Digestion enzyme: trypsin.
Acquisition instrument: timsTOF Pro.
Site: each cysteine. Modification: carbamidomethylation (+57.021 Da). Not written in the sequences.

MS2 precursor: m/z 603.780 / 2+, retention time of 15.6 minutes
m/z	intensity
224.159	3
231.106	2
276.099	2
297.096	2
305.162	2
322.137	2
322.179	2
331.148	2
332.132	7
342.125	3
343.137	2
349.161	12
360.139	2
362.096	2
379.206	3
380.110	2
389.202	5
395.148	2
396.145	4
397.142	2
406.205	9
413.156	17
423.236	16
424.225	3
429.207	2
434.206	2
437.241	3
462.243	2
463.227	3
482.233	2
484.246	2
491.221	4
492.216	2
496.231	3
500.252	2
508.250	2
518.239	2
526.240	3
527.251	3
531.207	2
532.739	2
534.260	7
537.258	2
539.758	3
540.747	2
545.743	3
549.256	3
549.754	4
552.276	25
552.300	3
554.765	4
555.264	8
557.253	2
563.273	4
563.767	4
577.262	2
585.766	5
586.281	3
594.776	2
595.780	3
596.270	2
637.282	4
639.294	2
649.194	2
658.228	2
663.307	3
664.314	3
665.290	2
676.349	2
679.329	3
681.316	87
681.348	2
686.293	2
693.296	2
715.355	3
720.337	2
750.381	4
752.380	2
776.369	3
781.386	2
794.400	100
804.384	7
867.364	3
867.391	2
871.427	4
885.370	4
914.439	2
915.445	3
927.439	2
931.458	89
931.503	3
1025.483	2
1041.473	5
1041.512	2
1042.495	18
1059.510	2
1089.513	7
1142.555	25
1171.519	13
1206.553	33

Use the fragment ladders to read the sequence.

Since the precursor at m/z 603.780 has charge 2+, its neutral mass is 1205.545 Da.

From the C-terminus, the y series, with water plus one proton (19.018) as its origin:
y? 423.236: +404.218 = an unassigned stretch
y? 552.276: +129.040 = E
y? 681.316: +129.040 = E
y? 794.400: +113.084 = L/I
y? 931.458: +137.058 = H
y? 1059.510: +128.052 = Q
From the final y ion to the whole peptide (MH+): 147.04 = M(+15.99)

b ions read from the N-terminal end; the starting point is a proton (1.007):
b2 276.099: +275.092 = maybe M(+15.99) + Q; order not shown
b3 413.156: +137.057 = H
b4 526.240: +113.084 = L/I
b? 885.370: +359.130 = an unassigned stretch
Spacing between the final b ion and MH+ minus water: 303.17 = maybe F + R; order not shown

Joining the ladders at b 885.370 and y 423.236: 101.05 = T

These singly charged ions give only part of the sequence: M[Oxidation]QHLEET[gap 303.17]. I and L are not distinguished.

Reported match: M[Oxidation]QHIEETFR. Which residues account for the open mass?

303.17 Da is FR, whose residues add up to 303.170.
The peptide's calculated mass is 1205.550 Da.

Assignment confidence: confident
Assignments: y3+ at 423.236, y4+ at 552.276, y5+ at 681.316, y6+ at 794.400, y7+ at 931.458, y8+ at 1059.510, b2+ at 276.099, b3+ at 413.156, b4+ at 526.240, b7+ at 885.370, y2-NH3+ at 305.162, y3-NH3+ at 406.205, y4-H2O+ at 534.260, y5-H2O+ at 663.307, y7-NH3+ at 914.439, y8-H2O+ at 1041.512, y8-NH3+ at 1042.495, b3-CH4SO+ at 349.161, b3-H2O+ at 395.148, b4-CH4SO+ at 462.243, b7-H2O+ at 867.364, precursor-H2O++ at 594.776, precursor+ at 1206.553, int EET-H2O at 342.125, int EET at 360.139, int QHI at 379.206, int QHIE at 508.250, y7-NH3+ isotope at 915.445